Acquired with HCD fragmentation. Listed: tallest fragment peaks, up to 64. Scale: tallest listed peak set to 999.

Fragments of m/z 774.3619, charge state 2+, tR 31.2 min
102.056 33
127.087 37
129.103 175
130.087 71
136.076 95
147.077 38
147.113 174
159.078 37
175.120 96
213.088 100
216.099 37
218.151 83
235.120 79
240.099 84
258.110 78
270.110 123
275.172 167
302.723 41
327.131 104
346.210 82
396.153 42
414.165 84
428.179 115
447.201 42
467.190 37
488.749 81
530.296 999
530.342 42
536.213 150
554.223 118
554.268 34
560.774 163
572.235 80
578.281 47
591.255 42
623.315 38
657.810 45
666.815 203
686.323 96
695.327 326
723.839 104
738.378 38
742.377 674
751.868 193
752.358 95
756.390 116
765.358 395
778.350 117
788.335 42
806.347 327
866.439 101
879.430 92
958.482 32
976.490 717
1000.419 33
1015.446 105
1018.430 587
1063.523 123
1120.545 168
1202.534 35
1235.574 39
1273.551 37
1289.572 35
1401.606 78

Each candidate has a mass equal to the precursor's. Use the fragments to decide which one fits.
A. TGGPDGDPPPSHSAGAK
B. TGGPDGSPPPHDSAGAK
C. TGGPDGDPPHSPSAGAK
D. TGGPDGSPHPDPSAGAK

Result: D, TGGPDGSPHPDPSAGAK.

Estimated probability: 0.99
Peaks accounted for: 129.10 [y1-H2O], 130.09 [y1-NH3], 147.11 [y1], 159.08 [b2], 213.09 [internal-PD], 216.10 [b3], 218.15 [y2], 235.12 [internal-PH], 270.11 [internal-GPD], 275.17 [y3], 327.13 [internal-GGPD], 346.21 [y4], 428.18 [b5], 447.20 [internal-PHPD], 467.19 [b6-H2O], 488.75 [y10++], 530.30 [y6], 554.22 [b7-H2O], 560.77 [y12++], 572.24 [b7], 591.26 [internal-PDGSPH], 657.81 [y14-H2O++], 666.82 [y14++], 686.32 [y15-H2O++], 695.33 [y15++], 723.84 [y16++], 742.38 [y8], 765.36 [prec-H2O++], 778.35 [a9], 788.34 [b9-H2O], 806.35 [b9], 879.43 [y9], 958.48 [y10-H2O], 976.49 [y10], 1000.42 [b11-H2O], 1018.43 [b11], 1063.52 [y11], 1120.55 [y12], 1235.57 [y13], 1273.55 [b14], 1401.61 [b16]